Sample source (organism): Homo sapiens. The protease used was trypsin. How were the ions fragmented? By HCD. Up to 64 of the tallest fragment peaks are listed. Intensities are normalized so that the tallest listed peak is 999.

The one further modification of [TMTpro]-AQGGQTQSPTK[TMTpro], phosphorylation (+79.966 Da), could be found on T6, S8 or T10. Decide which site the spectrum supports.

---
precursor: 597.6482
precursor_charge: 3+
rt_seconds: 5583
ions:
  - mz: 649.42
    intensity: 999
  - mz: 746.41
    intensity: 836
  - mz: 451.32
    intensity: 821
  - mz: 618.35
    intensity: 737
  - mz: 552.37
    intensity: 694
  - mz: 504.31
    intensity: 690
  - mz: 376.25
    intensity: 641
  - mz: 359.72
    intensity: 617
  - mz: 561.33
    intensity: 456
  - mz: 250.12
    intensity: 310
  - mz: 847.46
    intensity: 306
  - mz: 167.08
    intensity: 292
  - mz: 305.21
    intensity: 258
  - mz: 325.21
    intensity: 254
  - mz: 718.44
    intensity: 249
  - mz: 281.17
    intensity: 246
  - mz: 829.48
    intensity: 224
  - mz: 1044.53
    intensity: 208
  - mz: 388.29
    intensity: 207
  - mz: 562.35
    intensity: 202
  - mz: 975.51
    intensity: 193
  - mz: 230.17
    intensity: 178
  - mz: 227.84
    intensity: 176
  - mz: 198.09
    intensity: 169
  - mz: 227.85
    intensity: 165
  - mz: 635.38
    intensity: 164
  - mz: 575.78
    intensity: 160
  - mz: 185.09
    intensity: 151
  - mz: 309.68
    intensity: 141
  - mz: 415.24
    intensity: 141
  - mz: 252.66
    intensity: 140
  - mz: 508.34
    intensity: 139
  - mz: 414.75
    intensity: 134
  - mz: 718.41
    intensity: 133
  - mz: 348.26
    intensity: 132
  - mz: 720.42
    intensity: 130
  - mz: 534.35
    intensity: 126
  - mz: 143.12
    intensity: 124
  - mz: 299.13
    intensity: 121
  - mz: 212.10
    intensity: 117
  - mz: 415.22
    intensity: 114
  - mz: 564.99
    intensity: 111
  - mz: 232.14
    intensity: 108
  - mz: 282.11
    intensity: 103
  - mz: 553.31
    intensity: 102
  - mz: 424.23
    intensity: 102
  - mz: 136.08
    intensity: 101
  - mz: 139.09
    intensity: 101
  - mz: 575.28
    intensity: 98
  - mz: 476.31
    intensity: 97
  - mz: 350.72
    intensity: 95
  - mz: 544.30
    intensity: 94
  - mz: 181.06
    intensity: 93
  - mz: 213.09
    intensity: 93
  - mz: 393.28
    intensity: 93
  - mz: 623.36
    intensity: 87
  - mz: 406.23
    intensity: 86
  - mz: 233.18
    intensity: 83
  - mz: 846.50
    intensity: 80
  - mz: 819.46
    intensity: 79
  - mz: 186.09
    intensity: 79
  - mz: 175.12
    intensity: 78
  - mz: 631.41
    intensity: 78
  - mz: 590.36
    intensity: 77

The ions b6 at 847.46 and b7 at 975.51 fit S8 and not T6. S8 fits y3^2 at 325.21, y2 at 552.37 and y3 at 649.42; the alternative, T10, fails to. The site is S8, and the peptide is written [TMTpro]-AQGGQTQS[Phospho]PTK[TMTpro].

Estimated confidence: 99%
Peak identities: 451.32 -> y1 | 552.37 -> y2 | 649.42 -> y3 | 325.21 -> y3^2 | 376.25 -> b1 | 504.31 -> b2 | 561.33 -> b3 | 618.35 -> b4 | 746.41 -> b5 | 847.46 -> b6 | 975.51 -> b7 | 534.35 -> y2-18 | 631.41 -> y3-18 | 718.44 -> y4-98 | 359.72 -> y4-98^2 | 846.50 -> y5-98 | 544.30 -> b3-17 | 1044.53 -> b8-98 | 348.26 -> a1 | 476.31 -> a2 | 590.36 -> a4 | 718.41 -> a5 | 819.46 -> a6 | 564.99 -> parent-98^3 | 186.09 -> int QG | 305.21 -> intact tag